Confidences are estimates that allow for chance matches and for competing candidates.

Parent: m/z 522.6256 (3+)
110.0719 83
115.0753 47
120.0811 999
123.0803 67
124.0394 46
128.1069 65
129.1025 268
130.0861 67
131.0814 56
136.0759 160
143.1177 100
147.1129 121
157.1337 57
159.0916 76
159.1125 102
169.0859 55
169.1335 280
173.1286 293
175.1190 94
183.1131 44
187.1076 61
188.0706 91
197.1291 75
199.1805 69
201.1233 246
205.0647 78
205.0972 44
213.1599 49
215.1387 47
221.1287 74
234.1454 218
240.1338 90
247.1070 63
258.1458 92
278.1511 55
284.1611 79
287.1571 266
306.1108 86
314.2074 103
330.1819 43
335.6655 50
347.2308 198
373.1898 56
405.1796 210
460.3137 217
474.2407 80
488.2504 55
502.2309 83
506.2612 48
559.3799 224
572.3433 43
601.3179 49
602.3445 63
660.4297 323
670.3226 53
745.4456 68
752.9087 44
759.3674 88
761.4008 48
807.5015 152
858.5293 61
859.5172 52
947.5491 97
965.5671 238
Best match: VTGM(ox)PVSAFTVILSK
Posterior probability: 99%
Theoretical neutral mass: 1564.8535 Da
Intensity explained: 70%
Cleavages seen: 12 of 14
From protein: Collagen alpha-1(X) chain (COL10A1, Q03692)
Location: 546-560
Observed mass: 1564.855 Da
Residues the ladder does not order: V1-T2, S7-A8
Ions assigned:
110.0719 83 ?
115.0753 47 ?
120.0811 999 immonium F
123.0803 67 ?
124.0394 46 ?
128.1069 65 ?
129.1025 268 y1-H2O
130.0861 67 y1-NH3
131.0814 56 ?
136.0759 160 ?
143.1177 100 ?
147.1129 121 y1
157.1337 57 ?
159.0916 76 ?
159.1125 102 int(VS-CO)
169.0859 55 ?
169.1335 280 int(PV-CO)
173.1286 293 a2
175.1190 94 ?
183.1131 44 b2-H2O
187.1076 61 int(VS)
188.0706 91 ?
197.1291 75 int(PV)
199.1805 69 ?
201.1233 246 b2
205.0647 78 int(GM(ox))
205.0972 44 ?
213.1599 49 int(VI)
215.1387 47 ?
221.1287 74 ?
234.1454 218 y2
240.1338 90 b3-H2O
247.1070 63 ?
258.1458 92 b3
278.1511 55 ?
284.1611 79 int(PVS)
287.1571 266 ?
306.1108 86 int(TGM(ox))
314.2074 103 int(TVI)
330.1819 43 ?
335.6655 50 ?
347.2308 198 y3
373.1898 56 ?
405.1796 210 b4
460.3137 217 y4
474.2407 80 a5
488.2504 55 ?
502.2309 83 b5
506.2612 48 ?
559.3799 224 y5
572.3433 43 y11-H2O 2+
601.3179 49 ?
602.3445 63 ?
660.4297 323 y6
670.3226 53 b7-H2O
745.4456 68 ?
752.9087 44 ?
759.3674 88 b8
761.4008 48 ?
807.5015 152 y7
858.5293 61 ?
859.5172 52 ?
947.5491 97 y9-H2O
965.5671 238 y9

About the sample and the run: Source species: Homo sapiens. Frag. method: HCD.